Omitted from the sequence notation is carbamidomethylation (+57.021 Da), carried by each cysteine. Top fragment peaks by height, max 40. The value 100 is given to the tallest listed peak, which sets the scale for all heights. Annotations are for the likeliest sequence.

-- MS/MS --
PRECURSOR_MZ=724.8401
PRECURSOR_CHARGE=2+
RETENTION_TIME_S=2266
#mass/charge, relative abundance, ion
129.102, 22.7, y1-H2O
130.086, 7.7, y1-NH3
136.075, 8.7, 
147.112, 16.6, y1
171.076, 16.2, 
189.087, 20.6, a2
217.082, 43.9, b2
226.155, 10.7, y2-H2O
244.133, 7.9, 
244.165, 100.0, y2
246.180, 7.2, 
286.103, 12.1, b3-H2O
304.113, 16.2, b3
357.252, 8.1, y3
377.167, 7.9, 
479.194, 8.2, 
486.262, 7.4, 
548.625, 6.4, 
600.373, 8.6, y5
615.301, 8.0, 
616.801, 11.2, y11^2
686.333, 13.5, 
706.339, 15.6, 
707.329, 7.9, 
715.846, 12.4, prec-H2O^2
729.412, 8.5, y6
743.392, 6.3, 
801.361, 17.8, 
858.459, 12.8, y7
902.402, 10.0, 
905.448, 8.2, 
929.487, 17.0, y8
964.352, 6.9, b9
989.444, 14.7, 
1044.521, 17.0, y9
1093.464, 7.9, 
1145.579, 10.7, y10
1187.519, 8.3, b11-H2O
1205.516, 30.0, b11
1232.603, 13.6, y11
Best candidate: TDSTDAEEDKIPK
Est. probability: 0.99
Theoretical neutral mass: 1447.6678 Da
Matched intensity: 70%
Bonds covered: 11 of 12
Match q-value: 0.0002
Source protein: S-arrestin (SAG, P10523)
Protein positions: 158-170
Precursor neutral mass: 1447.666 Da
Cleavage: one end was not made by the enzyme
Stretches of unproven order: T1-D2

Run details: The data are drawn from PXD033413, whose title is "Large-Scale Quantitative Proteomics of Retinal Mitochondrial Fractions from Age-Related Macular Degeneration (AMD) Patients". Sampled organism(s): Homo sapiens. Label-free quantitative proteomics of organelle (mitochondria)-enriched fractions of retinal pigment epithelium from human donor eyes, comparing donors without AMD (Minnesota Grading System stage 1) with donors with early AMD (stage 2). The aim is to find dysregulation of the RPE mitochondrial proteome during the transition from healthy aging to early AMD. Proteolysis was carried out with trypsin. What were the spectra measured on? Orbitrap Fusion Lumos.